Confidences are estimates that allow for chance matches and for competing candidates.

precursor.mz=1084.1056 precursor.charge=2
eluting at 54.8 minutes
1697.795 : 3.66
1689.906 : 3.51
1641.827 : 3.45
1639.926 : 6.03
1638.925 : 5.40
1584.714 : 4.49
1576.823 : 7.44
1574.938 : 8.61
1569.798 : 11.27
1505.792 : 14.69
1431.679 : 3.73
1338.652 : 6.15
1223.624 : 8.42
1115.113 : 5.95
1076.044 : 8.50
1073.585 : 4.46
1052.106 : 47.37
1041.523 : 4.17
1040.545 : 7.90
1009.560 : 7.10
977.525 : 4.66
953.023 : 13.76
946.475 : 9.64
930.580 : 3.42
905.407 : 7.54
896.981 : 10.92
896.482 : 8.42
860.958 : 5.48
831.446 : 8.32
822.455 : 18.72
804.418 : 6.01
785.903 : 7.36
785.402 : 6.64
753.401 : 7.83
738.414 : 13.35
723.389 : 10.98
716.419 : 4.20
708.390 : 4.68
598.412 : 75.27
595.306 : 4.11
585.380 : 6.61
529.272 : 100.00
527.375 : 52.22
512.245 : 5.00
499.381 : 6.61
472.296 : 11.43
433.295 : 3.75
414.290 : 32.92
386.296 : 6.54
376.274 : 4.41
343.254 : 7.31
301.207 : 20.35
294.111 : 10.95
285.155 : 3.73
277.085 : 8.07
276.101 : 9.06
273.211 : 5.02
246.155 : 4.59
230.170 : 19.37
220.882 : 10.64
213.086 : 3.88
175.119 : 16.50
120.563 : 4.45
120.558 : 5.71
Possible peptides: {"[TMT6plex]-ALIAPPM[Oxidation]SLLGTLDPQER": "90%"}
Monoisotopic mass: 2166.1921 Da
Mass error: +2.1 ppm
Peak assignments:
529.272 → y(4)+
598.412 → b(4)+
527.375 → b(3)+
1052.106 → prec-CH4SO++
414.290 → b(2)+
301.207 → b(1)+
230.170 → whole tag
175.119 → y(1)+
1505.792 → y(14)-CH4SO+
1569.798 → y(14)+
1574.938 → b(14)-CH4SO+
753.401 → y(14)-CH4SO++
1576.823 → y(15)-CH4SO+
785.903 → y(14)++ iso1
785.402 → y(14)++
499.381 → a(3)+
386.296 → a(2)+
1639.926 → b(14)+ iso1
1638.925 → b(14)+
273.211 → a(1)+
512.245 → y(4)-NH3+
213.086 → int(DP)
1689.906 → y(16)-CH4SO+
Probable co-eluting peptide: [TMT6plex]-LEIMDDLEQDTVSIYR, charge 2, m/z 1085.05; its peaks: b(2)+ 472.296, b(3)+ 585.380, b(4)+ 716.419, y(6)+ 738.414, b(5)+ 831.446, b(6)+ 946.475, y(10)+ 1223.624, y(11)+ 1338.652, b(10)+ 1431.679, y(13)+ 1584.714, y(14)+ 1697.795

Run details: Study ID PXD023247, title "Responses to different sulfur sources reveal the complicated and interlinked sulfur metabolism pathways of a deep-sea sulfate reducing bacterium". In terms of species, the sample is from Oceanidesulfovibrio marinus. Sample conditions: run type: fraction series; strain: CS1; material: cells. The digesting enzyme was trypsin. MS instrument: Q Exactive Plus | fragmentation: HCD.